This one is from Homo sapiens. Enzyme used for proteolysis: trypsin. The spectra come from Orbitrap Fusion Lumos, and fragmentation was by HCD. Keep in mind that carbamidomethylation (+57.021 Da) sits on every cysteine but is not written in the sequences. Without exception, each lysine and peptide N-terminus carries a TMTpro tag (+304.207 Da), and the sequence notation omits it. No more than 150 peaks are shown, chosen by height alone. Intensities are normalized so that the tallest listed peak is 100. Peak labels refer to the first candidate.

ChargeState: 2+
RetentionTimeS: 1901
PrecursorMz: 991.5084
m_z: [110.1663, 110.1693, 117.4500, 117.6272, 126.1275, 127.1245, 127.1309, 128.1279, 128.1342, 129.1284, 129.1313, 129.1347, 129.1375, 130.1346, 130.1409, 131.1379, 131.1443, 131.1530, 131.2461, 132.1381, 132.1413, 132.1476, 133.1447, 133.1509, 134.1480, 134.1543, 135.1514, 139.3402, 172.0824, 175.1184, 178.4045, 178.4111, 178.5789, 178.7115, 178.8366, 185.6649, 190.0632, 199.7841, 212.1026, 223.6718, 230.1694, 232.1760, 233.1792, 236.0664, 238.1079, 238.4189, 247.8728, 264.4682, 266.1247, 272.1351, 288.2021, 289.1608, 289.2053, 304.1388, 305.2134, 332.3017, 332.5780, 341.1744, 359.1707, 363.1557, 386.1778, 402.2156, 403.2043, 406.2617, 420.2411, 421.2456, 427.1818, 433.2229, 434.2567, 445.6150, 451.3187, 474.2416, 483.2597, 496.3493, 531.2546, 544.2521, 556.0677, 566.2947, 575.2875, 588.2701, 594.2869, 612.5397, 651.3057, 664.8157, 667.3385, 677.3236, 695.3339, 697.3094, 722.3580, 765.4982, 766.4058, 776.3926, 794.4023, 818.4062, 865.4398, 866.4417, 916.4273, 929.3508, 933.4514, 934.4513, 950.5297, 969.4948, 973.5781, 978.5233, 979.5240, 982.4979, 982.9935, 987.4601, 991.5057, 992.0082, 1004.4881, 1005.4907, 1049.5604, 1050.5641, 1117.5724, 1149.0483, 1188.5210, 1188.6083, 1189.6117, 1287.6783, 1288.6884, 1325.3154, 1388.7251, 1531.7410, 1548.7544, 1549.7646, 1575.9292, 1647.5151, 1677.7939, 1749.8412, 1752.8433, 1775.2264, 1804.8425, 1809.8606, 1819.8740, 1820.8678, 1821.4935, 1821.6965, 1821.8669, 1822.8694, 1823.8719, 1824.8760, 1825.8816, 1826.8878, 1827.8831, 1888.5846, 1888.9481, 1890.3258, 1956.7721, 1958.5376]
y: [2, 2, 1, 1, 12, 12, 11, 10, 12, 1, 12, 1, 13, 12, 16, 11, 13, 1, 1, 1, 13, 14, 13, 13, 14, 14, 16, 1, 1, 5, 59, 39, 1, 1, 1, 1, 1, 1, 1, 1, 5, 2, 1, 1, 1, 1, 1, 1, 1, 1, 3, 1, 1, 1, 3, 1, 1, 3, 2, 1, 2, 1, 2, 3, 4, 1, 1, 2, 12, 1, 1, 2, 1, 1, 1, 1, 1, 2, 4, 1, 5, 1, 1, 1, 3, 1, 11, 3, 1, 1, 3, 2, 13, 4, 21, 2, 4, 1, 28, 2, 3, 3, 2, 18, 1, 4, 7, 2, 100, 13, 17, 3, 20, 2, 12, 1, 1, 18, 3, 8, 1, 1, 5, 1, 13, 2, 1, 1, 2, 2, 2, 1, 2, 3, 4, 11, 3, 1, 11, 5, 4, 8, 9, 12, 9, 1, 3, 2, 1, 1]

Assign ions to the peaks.
175.1184 y1+ +R
289.1608 y2+ +N
403.2043 y3+ +N
474.2416 y4+ +A
575.2875 y5+ +T
722.3580 y6+ +F
933.4514 y8+ +PN
1004.4881 y9+ +A
1117.5724 y10+ +L
1188.6083 y11+ +A
1287.6783 y12+ +V
1388.7251 y13+ +T
1548.7544 y14+ +C
434.2567 b1+ +E
594.2869 b2+ +C
695.3339 b3+ +T
794.4023 b4+ +V
865.4398 b5+ +A
978.5233 b6+ +L
1049.5604 b7+ +A
272.1351 y2-NH3+
386.1778 y3-NH3+
916.4273 y8-NH3+
987.4601 y9-NH3+
1531.7410 y14-NH3+
677.3236 b3-H2O+
776.3926 b4-H2O+
406.2617 a1+
566.2947 a2+
667.3385 a3+
766.4058 a4+
950.5297 a6+
982.4979 precursor-H2O++
982.9935 precursor-NH3++
991.5057 precursor++
212.1026 internal-PN
359.1707 internal-PNF
531.2546 internal-PNFTA
305.2134 tag ion
126.1275 reporter
127.1245 reporter
127.1309 reporter
128.1279 reporter
128.1342 reporter
129.1284 reporter
129.1313 reporter
129.1347 reporter
129.1375 reporter
130.1346 reporter
130.1409 reporter
131.1379 reporter
131.1443 reporter
132.1381 reporter
132.1413 reporter
132.1476 reporter
133.1447 reporter
133.1509 reporter
134.1480 reporter
134.1543 reporter
135.1514 reporter
866.4417 b5+ isotope
934.4513 y8+ isotope
979.5240 b6+ isotope
992.0082 precursor++ isotope
1005.4907 y9+ isotope
1050.5641 b7+ isotope
1189.6117 y11+ isotope
1288.6884 y12+ isotope
1549.7646 y14+ isotope

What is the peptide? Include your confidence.
ECTVALAPNFTANNR
How sure: 99%

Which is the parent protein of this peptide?
Centrosomal protein of 131 kDa (CEP131, Q9UPN4), residues 158 to 172.